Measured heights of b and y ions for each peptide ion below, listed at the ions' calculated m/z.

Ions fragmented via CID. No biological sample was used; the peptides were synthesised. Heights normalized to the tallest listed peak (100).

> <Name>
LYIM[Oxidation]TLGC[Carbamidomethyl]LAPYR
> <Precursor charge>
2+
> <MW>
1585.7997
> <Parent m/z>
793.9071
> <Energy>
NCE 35
277.155 ... 4.0 (b2)
338.182 ... 1.0 (y2)
390.239 ... 3.0 (b3)
418.708 ... 2.0 (y7++)
435.235 ... 100.0 (y3)
475.250 ... 1.0 (y8++)
506.272 ... 39.0 (y4)
537.274 ... 4.0 (b4)
599.291 ... 3.0 (y10++)
619.356 ... 10.0 (y5)
638.322 ... 6.0 (b5)
655.833 ... 23.0 (y11++)
737.365 ... 2.0 (y12++)
751.406 ... 17.0 (b6)
779.387 ... 14.0 (y6)
808.427 ... 1.0 (b7)
836.408 ... 66.0 (y7)
949.492 ... 13.0 (y8)
968.458 ... 5.0 (b8)
1050.540 ... 18.0 (y9)
1081.542 ... 16.0 (b9)
1152.579 ... 56.0 (b10)
1197.575 ... 13.0 (y10)
1310.660 ... 5.0 (y11)
1412.695 ... 2.0 (b12)
//

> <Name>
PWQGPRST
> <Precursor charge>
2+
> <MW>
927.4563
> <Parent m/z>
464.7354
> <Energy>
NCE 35
284.139 ... 63.0 (b2)
361.690 ... 4.0 (b6++)
405.206 ... 7.0 (b7++)
412.198 ... 33.0 (b3)
416.209 ... 8.0 (y7++)
460.251 ... 5.0 (y4)
517.273 ... 73.0 (y5)
645.331 ... 100.0 (y6)
831.411 ... 14.0 (y7)
//

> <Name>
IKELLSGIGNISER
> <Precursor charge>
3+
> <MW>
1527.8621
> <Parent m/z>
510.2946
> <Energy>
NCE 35
175.119 ... 3.0 (y1)
242.186 ... 4.0 (b2)
242.660 ... 2.0 (b4++)
252.642 ... 3.0 (y4++)
304.162 ... 8.0 (y2)
309.664 ... 6.0 (y5++)
338.175 ... 10.0 (y6++)
342.718 ... 2.0 (b6++)
371.229 ... 10.0 (b3)
391.194 ... 100.0 (y3)
394.717 ... 8.0 (y7++)
423.227 ... 9.0 (y8++)
427.771 ... 25.0 (b8++)
456.282 ... 11.0 (b9++)
466.743 ... 36.0 (y9++)
484.313 ... 17.0 (b4)
504.278 ... 27.0 (y4)
523.285 ... 6.0 (y10++)
569.845 ... 22.0 (b11++)
579.828 ... 2.0 (y11++)
597.397 ... 22.0 (b5)
613.361 ... 4.0 (b12++)
618.321 ... 25.0 (y5)
644.349 ... 6.0 (y12++)
675.342 ... 81.0 (y6)
677.882 ... 3.0 (b13++)
684.429 ... 9.0 (b6)
708.396 ... 4.0 (y13++)
741.451 ... 28.0 (b7)
788.426 ... 2.0 (y7)
845.448 ... 3.0 (y8)
854.535 ... 14.0 (b8)
911.556 ... 5.0 (b9)
932.480 ... 1.0 (y9)
1025.599 ... 9.0 (b10)
//

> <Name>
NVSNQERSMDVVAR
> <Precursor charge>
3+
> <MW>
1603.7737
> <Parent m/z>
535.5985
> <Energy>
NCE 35
214.119 ... 5.0 (b2)
444.293 ... 2.0 (y4)
467.250 ... 1.0 (y8++)
523.738 ... 6.0 (b9++)
559.320 ... 3.0 (y5)
581.251 ... 1.0 (b10++)
652.822 ... 5.0 (y11++)
696.338 ... 100.0 (y12++)
//

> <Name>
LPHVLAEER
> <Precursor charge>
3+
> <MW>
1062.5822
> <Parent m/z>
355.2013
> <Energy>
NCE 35
175.119 ... 1.0 (y1)
224.139 ... 1.0 (b4++)
252.624 ... 3.0 (y4++)
280.681 ... 7.0 (b5++)
304.162 ... 8.0 (y2)
309.166 ... 4.0 (y5++)
316.200 ... 2.0 (b6++)
348.203 ... 3.0 (b3)
380.721 ... 2.0 (b7++)
427.230 ... 4.0 (y7++)
433.204 ... 16.0 (y3)
447.271 ... 11.0 (b4)
475.756 ... 100.0 (y8++)
504.241 ... 22.0 (y4)
560.355 ... 3.0 (b5)
617.325 ... 3.0 (y5)
631.393 ... 1.0 (b6)
716.394 ... 2.0 (y6)
//

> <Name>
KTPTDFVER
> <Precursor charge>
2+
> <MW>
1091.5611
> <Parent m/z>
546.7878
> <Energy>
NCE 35
175.119 ... 2.0 (y1)
230.150 ... 10.0 (b2)
403.230 ... 1.0 (y3)
432.217 ... 23.0 (y7++)
482.740 ... 29.0 (y8++)
550.298 ... 1.0 (y4)
665.325 ... 3.0 (y5)
766.373 ... 3.0 (y6)
863.426 ... 100.0 (y7)
918.457 ... 3.0 (b8)
964.473 ... 25.0 (y8)
//

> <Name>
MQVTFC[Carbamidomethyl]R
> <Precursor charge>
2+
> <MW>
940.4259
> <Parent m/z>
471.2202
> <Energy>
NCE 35
260.106 ... 48.0 (b2)
335.150 ... 4.0 (y2)
359.175 ... 24.0 (b3)
405.700 ... 7.0 (y6++)
460.222 ... 5.0 (b4)
482.218 ... 12.0 (y3)
583.266 ... 50.0 (y4)
682.334 ... 100.0 (y5)
810.393 ... 6.0 (y6)
//

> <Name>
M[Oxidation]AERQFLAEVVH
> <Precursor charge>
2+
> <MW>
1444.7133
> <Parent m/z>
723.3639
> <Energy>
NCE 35
255.145 ... 14.0 (y2)
354.214 ... 8.0 (y3)
446.721 ... 4.0 (b7++)
482.239 ... 12.0 (b8++)
483.256 ... 6.0 (y4)
546.761 ... 60.0 (b9++)
549.806 ... 8.0 (y9++)
554.293 ... 8.0 (y5)
596.295 ... 22.0 (b10++)
632.282 ... 2.0 (b5)
645.829 ... 4.0 (b11++)
667.377 ... 4.0 (y6)
779.350 ... 6.0 (b6)
892.435 ... 20.0 (b7)
963.472 ... 12.0 (b8)
1092.514 ... 28.0 (b9)
1191.583 ... 46.0 (b10)
1227.648 ... 12.0 (y10)
1290.651 ... 100.0 (b11)
//